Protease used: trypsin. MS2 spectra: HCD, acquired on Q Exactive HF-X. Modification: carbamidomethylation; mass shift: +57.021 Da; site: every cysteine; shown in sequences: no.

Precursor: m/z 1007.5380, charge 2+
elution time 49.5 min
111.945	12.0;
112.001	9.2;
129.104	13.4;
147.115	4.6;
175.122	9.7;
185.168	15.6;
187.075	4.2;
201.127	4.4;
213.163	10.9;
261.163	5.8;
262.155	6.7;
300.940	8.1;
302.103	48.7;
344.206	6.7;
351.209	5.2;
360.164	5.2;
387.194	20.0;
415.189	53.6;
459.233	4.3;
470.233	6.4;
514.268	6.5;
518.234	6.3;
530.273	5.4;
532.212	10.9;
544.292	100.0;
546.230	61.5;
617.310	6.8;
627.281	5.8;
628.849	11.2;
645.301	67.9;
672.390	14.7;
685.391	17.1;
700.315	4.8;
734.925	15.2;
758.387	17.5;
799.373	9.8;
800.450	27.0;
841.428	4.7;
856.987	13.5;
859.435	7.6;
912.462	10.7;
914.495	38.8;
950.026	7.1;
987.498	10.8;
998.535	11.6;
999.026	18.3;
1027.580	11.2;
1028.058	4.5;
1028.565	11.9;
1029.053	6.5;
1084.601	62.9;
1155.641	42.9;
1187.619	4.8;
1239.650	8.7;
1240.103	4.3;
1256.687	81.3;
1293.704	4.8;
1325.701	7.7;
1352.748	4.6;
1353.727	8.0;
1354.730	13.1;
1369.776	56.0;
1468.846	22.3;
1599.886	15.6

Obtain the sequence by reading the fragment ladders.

The neutral mass of the precursor (m/z 1007.5380, 2+) is 2013.061 Da.

The y series goes from the C-terminus, and its starting value is water plus a proton (19.018):
y1 175.122: +156.104 = R
y2 262.155: +87.033 = S
y 544.292: +282.137 = a stretch that the mass alone does not identify
y 672.390: +128.098 = K
y 800.450: +128.060 = Q
y 914.495: +114.045 = N
y 1027.580: +113.085 = L/I
y 1084.601: +57.021 = G
y 1155.641: +71.040 = A
y 1256.687: +101.046 = T
y 1369.776: +113.089 = L/I
y 1468.846: +99.070 = V
y 1599.886: +131.040 = M
Delta mass, final y ion to intact peptide (MH+): 414.18 = a stretch that the mass alone does not identify

b ladder (N-terminus first), start = proton (1.007):
b 187.075: +186.068 = tentatively W, or A + D, or E + G, order unknown
b 302.103: +115.028 = D
b 415.189: +113.086 = L/I
b 546.230: +131.041 = M
b 645.301: +99.071 = V
b 758.387: +113.086 = L/I
b 859.435: +101.048 = T
b 987.498: +128.063 = tentatively Q, or A + G, order unknown

Sequence with mass gaps: <gap 186.068>DLMVLTAGLNQK<gap 282.137>SR. L is written for L/I.

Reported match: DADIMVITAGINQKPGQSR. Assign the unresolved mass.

The gap of 186.068 is DA, calculated 186.064.
The gap of 282.137 is PGQ, calculated 282.133.
Peptide mass: 2013.031 Da (calculated).

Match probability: 0.99
Peaks accounted for: 544.292 -> y5, 1256.687 -> y12, 645.301 -> b6, 1084.601 -> y10, 546.230 -> b5, 1369.776 -> y13, 415.189 -> b4, 302.103 -> b3, 1155.641 -> y11, 914.495 -> y8, 800.450 -> y7, 1468.846 -> y14, 387.194 -> a4, 999.026 -> precursor-NH3 2+, 758.387 -> b7, 685.391 -> y13 2+, 185.168 -> int. VI-CO, 1599.886 -> y15, 734.925 -> y14 2+, 672.390 -> y6, 856.987 -> y16 2+, 998.535 -> precursor-H2O 2+, 628.849 -> y12 2+, 1027.580 -> y9, 213.163 -> int. VI, 987.498 -> b10, 912.462 -> b9-H2O, 175.122 -> y1, 859.435 -> b8, 950.026 -> y18 2+, 617.310 -> a6, 344.206 -> int. IMV, 262.155 -> y2, 518.234 -> a5, 360.164 -> int. DIM, 841.428 -> b8-H2O, 1352.748 -> y13-NH3, 459.233 -> int. DIMV, 187.075 -> b2